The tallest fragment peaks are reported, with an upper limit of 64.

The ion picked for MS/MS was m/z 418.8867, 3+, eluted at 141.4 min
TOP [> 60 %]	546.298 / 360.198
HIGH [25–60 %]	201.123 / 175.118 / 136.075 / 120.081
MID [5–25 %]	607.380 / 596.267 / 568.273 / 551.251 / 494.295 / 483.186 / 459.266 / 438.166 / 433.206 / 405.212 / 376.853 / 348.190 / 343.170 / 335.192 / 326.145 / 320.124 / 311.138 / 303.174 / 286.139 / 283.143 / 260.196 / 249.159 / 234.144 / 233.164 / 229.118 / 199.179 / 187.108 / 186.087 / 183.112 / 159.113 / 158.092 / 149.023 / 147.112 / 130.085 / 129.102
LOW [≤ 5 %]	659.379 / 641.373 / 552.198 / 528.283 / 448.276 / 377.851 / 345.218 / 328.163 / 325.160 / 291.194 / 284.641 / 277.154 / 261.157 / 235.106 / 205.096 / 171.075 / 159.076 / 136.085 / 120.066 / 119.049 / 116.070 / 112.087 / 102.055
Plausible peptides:
* YFGDIISVGQR, 99%
PTMs: none
Share of listed intensity explained: 74%
From protein: Isochorismatase domain-containing protein 1 (ISOC1, Q96CN7)
Position in protein: 132-142
Species: Homo sapiens
Neutral mass: 1253.638 Da
Interpreted peaks: {"112.087": "imm. R-NH3", "120.081": "imm. F", "136.075": "imm. Y", "158.092": "y1-NH3+", "159.113": "internal SV-CO", "175.118": "y1+", "183.112": "internal IS-H2O", "186.087": "internal GQ", "187.108": "internal SV", "201.123": "internal IS", "205.096": "internal FG", "229.118": "internal DI", "283.143": "a2+", "286.139": "internal GDI", "303.174": "y2+", "311.138": "b2+", "320.124": "internal FGD", "343.170": "y3-NH3+", "360.198": "y3+", "433.206": "internal FGDI", "459.266": "y4+", "483.186": "b4+", "528.283": "y5-H2O+", "546.298": "y5+", "568.273": "a5+", "596.267": "b5+", "641.373": "y6-H2O+", "659.379": "y6+"}

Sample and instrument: Sample: Homo sapiens. The protein sample was treated with trypsin for digestion. Fragmentation was carried out by HCD.